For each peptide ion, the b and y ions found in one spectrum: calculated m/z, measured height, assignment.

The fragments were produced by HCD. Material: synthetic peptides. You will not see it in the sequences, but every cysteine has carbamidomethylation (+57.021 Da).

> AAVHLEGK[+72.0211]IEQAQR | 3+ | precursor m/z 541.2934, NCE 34
143.081 2 b2
175.119 49 y1
242.150 3 b3
303.178 13 y2
374.215 29 y3
379.209 18 b4
439.740 8 b8++
492.293 23 b5
502.273 58 y4
621.336 24 b6
622.336 7 y10++
631.316 100 y5
678.357 13 b7
690.865 3 y11++
744.400 42 y6
878.473 59 b8
991.557 8 b9
1120.600 4 b10

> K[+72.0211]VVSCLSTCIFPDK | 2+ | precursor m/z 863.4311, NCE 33
147.113 20 y1
262.140 17 y2
300.192 94 b2
359.193 100 y3
399.260 47 b3
486.292 5 b4
506.261 61 y4
619.345 11 y5
790.378 4 b13++
1426.671 3 y12

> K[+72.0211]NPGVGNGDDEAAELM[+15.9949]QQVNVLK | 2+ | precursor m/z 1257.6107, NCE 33
147.113 38 y1
260.197 63 y2
315.166 100 b2
359.265 39 y3
469.241 46 b4
473.308 58 y4
568.309 47 b5
1088.613 42 y9

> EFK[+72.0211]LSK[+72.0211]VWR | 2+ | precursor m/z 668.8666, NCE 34
175.119 22 y1
277.118 1 b2
361.198 21 y2
460.267 15 y3
477.234 21 b3
530.811 1 y7++
660.383 17 y4
747.415 100 y5
860.499 89 y6
1060.615 31 y7

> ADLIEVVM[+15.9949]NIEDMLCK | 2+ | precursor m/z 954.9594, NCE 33
147.113 18 y1
187.071 7 b2
300.155 19 b3
413.239 7 b4
641.350 16 b6
740.419 26 b7
1243.624 51 b11
1358.651 100 b12

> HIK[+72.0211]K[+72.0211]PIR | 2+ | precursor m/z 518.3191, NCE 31
175.119 65 y1
251.150 41 b2
288.203 6 y2
326.195 8 b4++
385.256 10 y3
393.248 2 y5++
449.790 1 y6++
451.266 4 b3
585.372 16 y4
651.382 8 b4
748.435 2 b5
785.488 100 y5
861.519 1 b6
898.572 53 y6

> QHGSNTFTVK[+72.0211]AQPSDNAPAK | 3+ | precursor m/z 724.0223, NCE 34
147.113 25 y1
218.150 7 y2
315.203 41 y3
386.240 10 y4
400.201 8 y8++
500.283 13 y5
615.310 8 y6
702.342 18 y7
772.337 8 b7
799.394 100 y8
873.385 7 b8
927.453 9 y9
972.453 41 b9
998.490 34 y10
1198.606 15 y11
1243.607 7 b11

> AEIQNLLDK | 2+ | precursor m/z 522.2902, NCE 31
147.113 77 y1
201.087 100 b2
262.140 31 y2
314.171 13 b3
365.708 1 y6++
375.224 31 y3
422.250 17 y7++
488.308 14 y4
556.273 1 b5
602.351 46 y5
669.357 4 b6
730.409 52 y6
843.493 69 y7
897.468 3 b8
972.536 3 y8

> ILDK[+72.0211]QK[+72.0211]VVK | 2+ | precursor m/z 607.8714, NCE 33
147.113 18 y1
227.175 18 b2
246.181 11 y2
342.202 4 b3
345.250 7 y3
437.274 6 y6++
494.787 3 y7++
542.318 3 b4
545.366 16 y4
551.329 8 y8++
670.377 2 b5
673.424 18 y5
870.493 3 b6
873.540 21 y6
969.562 1 b7
988.567 100 y7
1101.651 33 y8

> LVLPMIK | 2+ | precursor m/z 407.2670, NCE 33
147.113 39 y1
213.160 50 b2
244.649 8 y4++
260.197 49 y2
326.244 3 b3
391.237 20 y3
488.290 100 y4
601.374 41 y5
700.443 11 y6

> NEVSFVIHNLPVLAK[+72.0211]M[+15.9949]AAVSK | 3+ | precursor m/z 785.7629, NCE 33
147.113 39 y1
234.145 100 y2
244.093 93 b2
333.213 14 y3
343.161 43 b3
404.250 12 y4
411.723 4 y7++
430.193 6 b4
475.287 14 y5
503.784 5 y9++
520.762 8 b9++
577.262 5 b5
577.304 2 b10++
601.844 6 y11++
622.323 18 y6
625.830 3 b11++
675.364 3 b12++
676.330 4 b6
783.937 12 y14++
822.439 24 y7
840.479 4 y15++
893.476 37 y8
926.473 7 b8
963.548 3 y17++
1006.560 30 y9
1007.064 13 y18++
1040.516 18 b9
1056.598 15 y19++
1105.629 8 y10
1153.600 36 b10
1202.681 52 y11
1250.653 2 b11
1315.765 8 y12
1349.721 13 b12
1429.808 10 y13
1462.805 3 b13
1533.842 5 b14
1566.867 8 y14
1679.951 2 y15